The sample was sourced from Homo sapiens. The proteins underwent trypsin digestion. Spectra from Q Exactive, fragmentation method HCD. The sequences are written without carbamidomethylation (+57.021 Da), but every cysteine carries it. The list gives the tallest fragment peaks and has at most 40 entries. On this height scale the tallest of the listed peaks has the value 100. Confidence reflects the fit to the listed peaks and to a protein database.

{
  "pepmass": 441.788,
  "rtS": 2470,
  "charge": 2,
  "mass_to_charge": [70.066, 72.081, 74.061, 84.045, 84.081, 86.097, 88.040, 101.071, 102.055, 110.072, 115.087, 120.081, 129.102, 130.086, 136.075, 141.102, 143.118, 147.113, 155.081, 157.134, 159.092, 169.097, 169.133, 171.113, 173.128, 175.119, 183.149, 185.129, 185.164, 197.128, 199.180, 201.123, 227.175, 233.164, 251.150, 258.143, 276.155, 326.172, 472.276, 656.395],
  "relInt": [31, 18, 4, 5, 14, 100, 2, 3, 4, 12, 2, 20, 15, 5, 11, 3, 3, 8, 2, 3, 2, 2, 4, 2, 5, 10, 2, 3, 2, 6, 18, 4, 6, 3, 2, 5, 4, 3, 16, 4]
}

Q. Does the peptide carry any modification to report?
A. None to report.

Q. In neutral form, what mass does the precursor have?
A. Mass (neutral) 881.561 Da, computed as (m/z − 1.00728) × 2.

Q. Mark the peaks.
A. 86.097 = L/I immonium, 70.066 = P immonium, 199.180 = a2, 72.081 = V immonium, 472.276 = y4, 129.102 = y1-H2O, 84.081 = K-NH3 immonium, 147.113 = y1, 227.175 = b2, 197.128 = internal PV, 130.086 = y1-NH3, 258.143 = y2-H2O, 84.045 = E-H2O immonium, 276.155 = y2, 656.395 = y6, 169.133 = internal PV-CO, 102.055 = E immonium, 185.129 = internal LA, 326.172 = internal PVE, 157.134 = internal LA-CO

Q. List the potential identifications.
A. LLAIPVEK
Match confidence: very high, 98%

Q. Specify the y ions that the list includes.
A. y1, y2, y4 and y6.

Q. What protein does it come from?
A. WD repeat and HMG-box DNA-binding protein 1 (WDHD1, O75717), residues 201 to 208.